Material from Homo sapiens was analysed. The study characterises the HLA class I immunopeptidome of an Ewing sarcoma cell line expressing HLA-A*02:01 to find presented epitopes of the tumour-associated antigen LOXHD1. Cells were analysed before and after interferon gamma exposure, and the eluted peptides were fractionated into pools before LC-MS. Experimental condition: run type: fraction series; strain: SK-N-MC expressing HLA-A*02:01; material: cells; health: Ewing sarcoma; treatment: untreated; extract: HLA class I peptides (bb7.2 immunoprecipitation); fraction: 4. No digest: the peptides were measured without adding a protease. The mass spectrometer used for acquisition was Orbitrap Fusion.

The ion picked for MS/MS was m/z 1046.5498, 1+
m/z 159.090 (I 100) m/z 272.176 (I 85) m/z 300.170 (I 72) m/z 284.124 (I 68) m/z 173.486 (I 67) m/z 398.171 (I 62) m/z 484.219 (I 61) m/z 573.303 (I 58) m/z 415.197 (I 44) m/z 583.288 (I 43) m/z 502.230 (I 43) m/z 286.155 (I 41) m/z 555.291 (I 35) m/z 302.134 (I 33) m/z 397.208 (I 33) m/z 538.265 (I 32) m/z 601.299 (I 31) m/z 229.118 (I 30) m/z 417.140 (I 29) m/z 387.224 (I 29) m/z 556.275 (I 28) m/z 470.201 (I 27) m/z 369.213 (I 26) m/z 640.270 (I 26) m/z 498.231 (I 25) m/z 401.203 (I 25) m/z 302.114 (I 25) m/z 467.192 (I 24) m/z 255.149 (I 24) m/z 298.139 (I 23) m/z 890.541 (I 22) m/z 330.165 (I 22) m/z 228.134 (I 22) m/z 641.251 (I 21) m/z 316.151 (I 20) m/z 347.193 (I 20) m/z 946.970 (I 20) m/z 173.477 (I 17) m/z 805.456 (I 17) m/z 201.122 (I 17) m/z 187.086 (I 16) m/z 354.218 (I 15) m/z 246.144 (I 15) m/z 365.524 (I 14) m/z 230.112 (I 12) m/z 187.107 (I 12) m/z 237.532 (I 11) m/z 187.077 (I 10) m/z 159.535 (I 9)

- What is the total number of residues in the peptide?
  A total of 9 residues.

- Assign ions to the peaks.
  y2 +QV 246.144, y3 +T 347.193, b2 +WL 300.170, b3 +D 415.197, b4 +S 502.230, b5 +V 601.299, y2-H2O 228.134, b4-H2O 484.219, b5-H2O 583.288, a2 272.176, a5 573.303, DSV-H2O internal 284.124, LDS-H2O internal 298.139, DSV internal 302.134, LDS internal 316.151, SVVT internal 387.224, DSVV internal 401.203, imm. W 159.090

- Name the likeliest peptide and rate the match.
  {"WLDSVVTQV": 0.99}